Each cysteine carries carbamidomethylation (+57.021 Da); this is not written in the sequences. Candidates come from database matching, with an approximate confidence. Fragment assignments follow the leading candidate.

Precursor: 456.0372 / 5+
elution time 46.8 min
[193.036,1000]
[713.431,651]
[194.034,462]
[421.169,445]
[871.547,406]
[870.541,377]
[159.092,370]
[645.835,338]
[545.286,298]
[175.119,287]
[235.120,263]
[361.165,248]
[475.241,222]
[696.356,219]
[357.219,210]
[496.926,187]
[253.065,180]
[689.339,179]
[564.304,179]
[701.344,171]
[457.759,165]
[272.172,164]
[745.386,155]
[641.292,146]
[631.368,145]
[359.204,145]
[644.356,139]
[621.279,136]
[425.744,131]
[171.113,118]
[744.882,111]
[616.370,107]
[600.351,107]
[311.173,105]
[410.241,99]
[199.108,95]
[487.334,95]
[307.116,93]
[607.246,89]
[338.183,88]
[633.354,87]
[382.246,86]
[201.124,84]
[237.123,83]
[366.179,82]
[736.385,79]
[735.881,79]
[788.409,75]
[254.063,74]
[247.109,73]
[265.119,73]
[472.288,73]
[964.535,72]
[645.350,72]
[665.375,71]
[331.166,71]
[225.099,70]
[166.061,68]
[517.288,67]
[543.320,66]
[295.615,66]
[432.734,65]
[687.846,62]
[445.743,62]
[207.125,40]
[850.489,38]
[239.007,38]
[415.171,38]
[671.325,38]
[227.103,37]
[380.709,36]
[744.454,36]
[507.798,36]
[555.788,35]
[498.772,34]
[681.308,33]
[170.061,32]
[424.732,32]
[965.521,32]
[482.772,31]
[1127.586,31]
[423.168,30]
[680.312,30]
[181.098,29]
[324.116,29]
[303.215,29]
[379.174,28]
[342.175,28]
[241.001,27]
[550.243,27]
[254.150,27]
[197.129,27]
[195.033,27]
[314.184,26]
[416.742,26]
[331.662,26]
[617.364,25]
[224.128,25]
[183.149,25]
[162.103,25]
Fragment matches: 175.119 -> y1; 303.215 -> y2; 487.334 -> y4; 616.370 -> y5; 713.431 -> y6; 357.219 -> y6^2; 850.489 -> y7; 425.744 -> y7^2; 964.535 -> y8; 482.772 -> y8^2; 1127.586 -> y9; 564.304 -> y9^2; 645.835 -> y10^2; 696.356 -> y11^2; 744.882 -> y12^2; 496.926 -> y12^3; 379.174 -> b4; 689.339 -> b8; 788.409 -> b9; 701.344 -> b20^3; 416.742 -> y7-H2O^2; 555.788 -> y9-NH3^2; 687.846 -> y11-NH3^2; 735.881 -> y12-H2O^2; 361.165 -> b4-H2O; 671.325 -> b8-H2O; 254.150 -> int(PGV); 311.173 -> int(PGVG); 410.241 -> int(PGVGV); 415.171 -> int(YNH); 545.286 -> int(PHPGVG); 736.385 -> y12-H2O^2 iso1; 745.386 -> y12^2 iso1
Rank 1: GSPHPGVGVPTYYNHPEALKR, 0.99
Mods: none; Monoisotopic mass: 2275.1498 Da; Organism: Homo sapiens; Measured neutral mass: 2275.150 Da; Order taken from the database: G1-H4, P5-G8, A18-L19

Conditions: Taxon: Homo sapiens. Sample details: method: label-free. The protease used was trypsin. Fragmentation by HCD.